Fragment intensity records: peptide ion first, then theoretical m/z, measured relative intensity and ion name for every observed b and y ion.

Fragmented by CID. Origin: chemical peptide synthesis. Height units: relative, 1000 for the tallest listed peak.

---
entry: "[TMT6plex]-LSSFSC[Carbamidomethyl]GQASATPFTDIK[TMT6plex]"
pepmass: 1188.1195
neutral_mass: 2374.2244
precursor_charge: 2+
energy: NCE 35
peak_list:
  - [343.2543, 30, "b1"]
  - [376.2757, 220, "y1"]
  - [430.2863, 60, "b2"]
  - [489.3598, 700, "y2"]
  - [517.3184, 70, "b3"]
  - [604.3867, 100, "y3"]
  - [664.3867, 110, "b4"]
  - [705.4344, 110, "y4"]
  - [732.8984, 20, "y12²⁺"]
  - [751.4188, 100, "b5"]
  - [852.5028, 40, "y5"]
  - [911.4494, 90, "b6"]
  - [949.5556, 1000, "y6"]
  - [968.4709, 70, "b7"]
  - [973.4800, 10, "y16²⁺"]
  - [1016.9960, 10, "y17²⁺"]
  - [1050.6033, 270, "y7"]
  - [1096.5294, 340, "b8"]
  - [1121.6404, 160, "y8"]
  - [1167.5665, 290, "b9"]
  - [1208.6724, 220, "y9"]
  - [1254.5986, 170, "b10"]
  - [1279.7096, 220, "y10"]
  - [1325.6357, 260, "b11"]
  - [1407.7681, 20, "y11"]
  - [1426.6833, 650, "b12"]
  - [1464.7896, 110, "y12"]
  - [1624.8202, 60, "y13"]
  - [1670.8046, 60, "b14"]
  - [1711.8523, 110, "y14"]
  - [1771.8523, 50, "b15"]
  - [1858.9207, 30, "y15"]
  - [1886.8792, 370, "b16"]
  - [1945.9526, 30, "y16"]
  - [1999.9633, 90, "b17"]

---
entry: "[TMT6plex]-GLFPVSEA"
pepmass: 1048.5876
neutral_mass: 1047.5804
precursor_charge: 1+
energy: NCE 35
peak_list:
  - [400.2757, 360, "b2"]
  - [502.2508, 80, "y5"]
  - [547.3442, 1000, "b3"]
  - [644.3969, 110, "b4"]
  - [649.3192, 80, "y6"]
  - [743.4653, 460, "b5"]
  - [830.4974, 250, "b6"]
  - [959.5400, 520, "b7"]

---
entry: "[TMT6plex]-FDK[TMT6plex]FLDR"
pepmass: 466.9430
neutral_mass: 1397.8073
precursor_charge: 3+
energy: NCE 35
peak_list:
  - [175.1190, 190, "y1"]
  - [377.2386, 10, "b1"]
  - [425.2654, 60, "b3²⁺"]
  - [454.2818, 260, "y5²⁺"]
  - [492.2656, 120, "b2"]
  - [498.7996, 120, "b4²⁺"]
  - [511.7953, 30, "y6²⁺"]
  - [555.3416, 100, "b5²⁺"]
  - [612.8551, 1000, "b6²⁺"]

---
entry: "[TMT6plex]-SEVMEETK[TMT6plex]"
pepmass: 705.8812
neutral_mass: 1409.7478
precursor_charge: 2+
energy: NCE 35
peak_list:
  - [317.2022, 164, "b1"]
  - [376.2757, 455, "y1"]
  - [433.7282, 73, "y5²⁺"]
  - [446.2448, 964, "b2"]
  - [477.3234, 854, "y2"]
  - [483.2624, 36, "y6²⁺"]
  - [545.3132, 709, "b3"]
  - [547.7837, 55, "y7²⁺"]
  - [606.3660, 691, "y3"]
  - [676.3537, 582, "b4"]
  - [735.4086, 418, "y4"]
  - [805.3963, 673, "b5"]
  - [866.4491, 1000, "y5"]
  - [934.4389, 727, "b6"]
  - [965.5175, 764, "y6"]
  - [1035.4866, 236, "b7"]
  - [1094.5601, 200, "y7"]

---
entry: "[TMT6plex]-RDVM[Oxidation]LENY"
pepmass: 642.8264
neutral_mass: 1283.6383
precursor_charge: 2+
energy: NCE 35
peak_list:
  - [495.2680, 800, "b6²⁺"]
  - [501.2982, 600, "b2"]
  - [552.2895, 1000, "b7²⁺"]
  - [600.3667, 400, "b3"]

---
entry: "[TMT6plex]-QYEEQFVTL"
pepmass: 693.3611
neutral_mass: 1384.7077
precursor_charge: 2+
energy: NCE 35
peak_list:
  - [233.1496, 308, "y2"]
  - [332.2180, 77, "y3"]
  - [479.2864, 77, "y4"]
  - [521.2921, 38, "b2"]
  - [607.3450, 38, "y5"]
  - [650.3347, 77, "b3"]
  - [779.3773, 38, "b4"]
  - [907.4359, 269, "b5"]
  - [1054.5043, 346, "b6"]
  - [1153.5728, 1000, "b7"]

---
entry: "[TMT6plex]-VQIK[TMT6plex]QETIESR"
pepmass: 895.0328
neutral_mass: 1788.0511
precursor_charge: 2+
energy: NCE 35
peak_list:
  - [262.1510, 234, "y2"]
  - [329.2386, 375, "b1"]
  - [391.1936, 109, "y3"]
  - [457.2972, 391, "b2"]
  - [504.2776, 109, "y4"]
  - [528.3525, 47, "b5²⁺"]
  - [570.3813, 188, "b3"]
  - [592.8738, 188, "b6²⁺"]
  - [605.3253, 781, "y5"]
  - [610.3458, 125, "y8²⁺"]
  - [643.3976, 234, "b7²⁺"]
  - [666.8879, 172, "y9²⁺"]
  - [699.9397, 281, "b8²⁺"]
  - [730.9172, 625, "y10²⁺"]
  - [734.3679, 156, "y6"]
  - [764.4610, 375, "b9²⁺"]
  - [807.9770, 531, "b10²⁺"]
  - [862.4265, 531, "y7"]
  - [927.6392, 297, "b4"]
  - [1055.6978, 203, "b5"]
  - [1184.7404, 688, "b6"]
  - [1219.6843, 359, "y8"]
  - [1285.7880, 141, "b7"]
  - [1332.7684, 219, "y9"]
  - [1398.8721, 188, "b8"]
  - [1460.8270, 516, "y10"]
  - [1527.9147, 1000, "b9"]
  - [1614.9467, 375, "b10"]

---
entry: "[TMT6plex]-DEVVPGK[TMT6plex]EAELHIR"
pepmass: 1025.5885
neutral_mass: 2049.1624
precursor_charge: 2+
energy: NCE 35
peak_list:
  - [345.1971, 110, "b1"]
  - [425.2619, 30, "y3"]
  - [474.2397, 290, "b2"]
  - [538.3460, 140, "y4"]
  - [573.3082, 380, "b3"]
  - [641.3774, 20, "y9²⁺"]
  - [667.3886, 20, "y5"]
  - [672.3766, 440, "b4"]
  - [689.9039, 310, "y10²⁺"]
  - [738.4257, 130, "y6"]
  - [739.4380, 110, "y11²⁺"]
  - [756.9191, 30, "b10²⁺"]
  - [769.4293, 10, "b5"]
  - [788.9722, 100, "y12²⁺"]
  - [813.4612, 30, "b11²⁺"]
  - [826.4508, 10, "b6"]
  - [853.4935, 700, "y13²⁺"]
  - [867.4683, 60, "y7"]
  - [881.9906, 110, "b12²⁺"]
  - [938.5327, 90, "b13²⁺"]
  - [1183.7087, 30, "b7"]
  - [1224.7262, 30, "y8"]
  - [1281.7477, 50, "y9"]
  - [1312.7513, 90, "b8"]
  - [1378.8004, 1000, "y10"]
  - [1383.7885, 20, "b9"]
  - [1477.8688, 150, "y11"]
  - [1512.8311, 150, "b10"]
  - [1576.9373, 60, "y12"]
  - [1625.9150, 40, "b11"]
  - [1705.9799, 70, "y13"]
  - [1762.9740, 40, "b12"]
  - [1876.0580, 80, "b13"]

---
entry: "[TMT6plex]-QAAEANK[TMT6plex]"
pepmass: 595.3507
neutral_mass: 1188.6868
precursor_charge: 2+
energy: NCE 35
peak_list:
  - [358.2288, 660, "b1"]
  - [376.2757, 290, "y1"]
  - [429.2659, 410, "b2"]
  - [490.3187, 240, "y2"]
  - [500.3030, 370, "b3"]
  - [561.3558, 720, "y3"]
  - [629.3456, 540, "b4"]
  - [690.3984, 350, "y4"]
  - [700.3827, 180, "b5"]
  - [761.4355, 540, "y5"]
  - [814.4257, 250, "b6"]
  - [832.4726, 1000, "y6"]

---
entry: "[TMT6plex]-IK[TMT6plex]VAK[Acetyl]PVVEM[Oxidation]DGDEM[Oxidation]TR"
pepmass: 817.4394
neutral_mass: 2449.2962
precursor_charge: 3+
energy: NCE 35
peak_list:
  - [343.2543, 40, "b1"]
  - [350.7597, 40, "b2²⁺"]
  - [400.2939, 100, "b3²⁺"]
  - [423.2020, 30, "y3"]
  - [435.8125, 140, "b4²⁺"]
  - [493.6813, 20, "y8²⁺"]
  - [520.8652, 1000, "b5²⁺"]
  - [552.2446, 170, "y4"]
  - [558.2026, 20, "y9²⁺"]
  - [569.3916, 70, "b6²⁺"]
  - [607.7368, 10, "y10²⁺"]
  - [618.9258, 760, "b7²⁺"]
  - [657.2711, 10, "y11²⁺"]
  - [667.2715, 50, "y5"]
  - [668.4600, 570, "b8²⁺"]
  - [700.5121, 50, "b2"]
  - [705.7974, 190, "y12²⁺"]
  - [724.2930, 300, "y6"]
  - [732.9813, 460, "b9²⁺"]
  - [790.8502, 110, "y13²⁺"]
  - [799.5806, 140, "b3"]
  - [806.4990, 40, "b10²⁺"]
  - [839.3199, 80, "y7"]
  - [864.0125, 360, "b11²⁺"]
  - [870.6177, 110, "b4"]
  - [875.9030, 10, "y15²⁺"]
  - [892.5233, 30, "b12²⁺"]
  - [950.0367, 230, "b13²⁺"]
  - [986.3553, 110, "y8"]
  - [1014.5580, 70, "b14²⁺"]
  - [1040.7233, 400, "b5"]
  - [1054.5319, 30, "y16²⁺"]
  - [1088.0757, 20, "b15²⁺"]
  - [1115.3979, 240, "y9"]
  - [1137.7760, 30, "b6"]
  - [1138.5996, 90, "b16²⁺"]
  - [1214.4664, 120, "y10"]
  - [1236.8444, 40, "b7"]
  - [1313.5348, 20, "y11"]
  - [1335.9128, 20, "b8"]
  - [1410.5875, 170, "y12"]
  - [1464.9554, 10, "b9"]
  - [1580.6931, 10, "y13"]

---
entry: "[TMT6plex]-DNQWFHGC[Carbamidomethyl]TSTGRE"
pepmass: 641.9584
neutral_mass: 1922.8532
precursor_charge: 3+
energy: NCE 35
peak_list:
  - [345.1971, 120, "b1"]
  - [361.1830, 30, "y3"]
  - [459.2401, 50, "b2"]
  - [462.2307, 50, "y4"]
  - [502.7144, 300, "y9²⁺"]
  - [529.2563, 290, "b6²⁺"]
  - [549.2627, 150, "y5"]
  - [557.7670, 240, "b7²⁺"]
  - [576.2485, 110, "y10²⁺"]
  - [587.2986, 550, "b3"]
  - [650.3104, 120, "y6"]
  - [669.2882, 60, "y11²⁺"]
  - [688.3062, 40, "b9²⁺"]
  - [731.8222, 20, "b10²⁺"]
  - [733.3175, 20, "y12²⁺"]
  - [773.3780, 480, "b4"]
  - [782.3460, 40, "b11²⁺"]
  - [790.3390, 180, "y13²⁺"]
  - [810.3411, 250, "y7"]
  - [810.8568, 120, "b12²⁺"]
  - [867.3625, 1000, "y8"]
  - [888.9073, 20, "b13²⁺"]
  - [920.4464, 680, "b5"]
  - [1004.4214, 300, "y9"]
  - [1057.5052, 10, "b6"]
  - [1151.4899, 60, "y10"]

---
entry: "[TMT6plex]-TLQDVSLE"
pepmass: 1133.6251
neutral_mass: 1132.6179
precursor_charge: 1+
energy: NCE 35
peak_list:
  - [331.2179, 20, "b1"]
  - [444.3019, 60, "b2"]
  - [572.3605, 120, "b3"]
  - [687.3875, 1000, "b4"]
  - [786.4559, 520, "b5"]
  - [873.4879, 480, "b6"]
  - [986.5720, 430, "b7"]